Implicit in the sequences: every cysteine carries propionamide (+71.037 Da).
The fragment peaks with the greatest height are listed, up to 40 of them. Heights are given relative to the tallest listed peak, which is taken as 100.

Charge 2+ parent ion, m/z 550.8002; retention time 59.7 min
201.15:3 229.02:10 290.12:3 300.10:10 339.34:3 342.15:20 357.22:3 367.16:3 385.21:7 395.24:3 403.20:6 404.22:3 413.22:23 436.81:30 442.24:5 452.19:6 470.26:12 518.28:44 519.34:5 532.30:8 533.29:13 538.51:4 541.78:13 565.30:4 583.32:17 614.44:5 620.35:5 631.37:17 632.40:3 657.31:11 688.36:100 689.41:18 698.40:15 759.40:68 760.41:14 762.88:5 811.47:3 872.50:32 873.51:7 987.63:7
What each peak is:
m/z 688.36: y6
m/z 759.40: y7
m/z 518.28: y4
m/z 872.50: y8
m/z 436.81: y8(2+)
m/z 413.22: b4
m/z 342.15: b3
m/z 689.41: y6+i
m/z 631.37: y5
m/z 583.32: b6
m/z 698.40: b7
m/z 760.41: y7+i
m/z 541.78: p-H2O(2+)
m/z 470.26: b5
m/z 229.02: b2
m/z 873.51: y8+i
m/z 987.63: y9
m/z 403.20: y3
m/z 452.19: b5-H2O
m/z 519.34: y4+i
m/z 614.44: y5-NH3
m/z 442.24: a5
m/z 565.30: b6-H2O
m/z 201.15: a2
m/z 811.47: b8
m/z 395.24: b4-H2O
m/z 290.12: y2
m/z 632.40: y5+i
Assignment: IDIAGIDIDR
Est. probability: 99%
Runners-up: none
Modifications: none; Elemental formula: C47H81N13O17; Theoretical neutral mass: 1099.5873 Da; Precursor error: -1.4 ppm; Bonds covered: 8 of 9; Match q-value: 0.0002; Neutral mass: 1099.586 Da

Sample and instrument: Recorded for this sample: run type: fraction series; organism: Methanosaeta and Candidatus Velamenicoccus archaeovorus (enrichment culture); material: cells; medium: methanogenic medium with limonene as carbon source; extract: 10 000 S pellet (10kS cells); fraction: gel slice 02. Digestion was done with trypsin. Spectra were recorded on LTQ Orbitrap Velos using CID fragmentation. Fragment tolerance: 0.5 m/z.